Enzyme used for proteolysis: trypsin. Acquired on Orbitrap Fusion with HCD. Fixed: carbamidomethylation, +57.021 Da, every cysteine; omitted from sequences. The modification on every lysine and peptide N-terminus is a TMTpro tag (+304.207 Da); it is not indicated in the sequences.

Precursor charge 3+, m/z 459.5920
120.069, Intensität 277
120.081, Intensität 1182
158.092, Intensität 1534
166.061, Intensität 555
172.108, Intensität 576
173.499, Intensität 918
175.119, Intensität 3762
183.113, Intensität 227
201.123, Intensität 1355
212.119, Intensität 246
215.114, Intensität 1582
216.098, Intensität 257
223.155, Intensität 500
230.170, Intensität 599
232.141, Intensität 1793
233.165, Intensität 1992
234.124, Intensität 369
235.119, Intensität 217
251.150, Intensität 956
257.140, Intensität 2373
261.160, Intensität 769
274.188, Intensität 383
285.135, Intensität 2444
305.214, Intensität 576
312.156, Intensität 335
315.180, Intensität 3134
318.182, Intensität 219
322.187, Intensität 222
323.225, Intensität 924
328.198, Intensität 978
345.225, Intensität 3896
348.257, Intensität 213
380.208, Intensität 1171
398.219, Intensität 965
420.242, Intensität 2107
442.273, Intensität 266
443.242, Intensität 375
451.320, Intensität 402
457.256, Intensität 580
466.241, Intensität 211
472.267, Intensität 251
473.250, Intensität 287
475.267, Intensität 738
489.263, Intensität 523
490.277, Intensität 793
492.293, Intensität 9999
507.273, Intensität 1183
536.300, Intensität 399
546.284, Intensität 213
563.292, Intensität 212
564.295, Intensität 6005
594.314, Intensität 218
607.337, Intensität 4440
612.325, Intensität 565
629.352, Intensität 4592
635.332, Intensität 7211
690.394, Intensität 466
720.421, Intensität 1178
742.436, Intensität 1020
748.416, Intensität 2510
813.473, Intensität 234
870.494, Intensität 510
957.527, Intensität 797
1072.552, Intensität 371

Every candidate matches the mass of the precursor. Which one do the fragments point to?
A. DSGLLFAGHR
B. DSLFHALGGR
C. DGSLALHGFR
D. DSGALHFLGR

DSGALHFLGR, candidate D.

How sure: 0.99
Fragment matches:
  120.081 imm. F
  158.092 y1-NH3
  175.119 y1
  215.114 y2-NH3
  216.098 internal SGA
  223.155 internal LH-CO
  232.141 y2
  233.165 internal FL-CO
  251.150 internal LH
  257.140 internal HF-CO
  261.160 internal FL
  285.135 internal HF
  305.214 intact tag
  315.180 y5(2+)
  318.182 internal FLG
  322.187 internal ALH
  328.198 y3-NH3
  345.225 y3
  398.219 internal LHF
  420.242 b1
  443.242 b6(2+)
  475.267 y4-NH3
  489.263 b2-H2O
  492.293 y4
  507.273 b2
  536.300 a3
  546.284 b3-H2O
  564.295 b3
  607.337 a4
  612.325 y5-NH3
  629.352 y5
  635.332 b4
  720.421 a5
  742.436 y6
  748.416 b5
  813.473 y7
  870.494 y8
  957.527 y9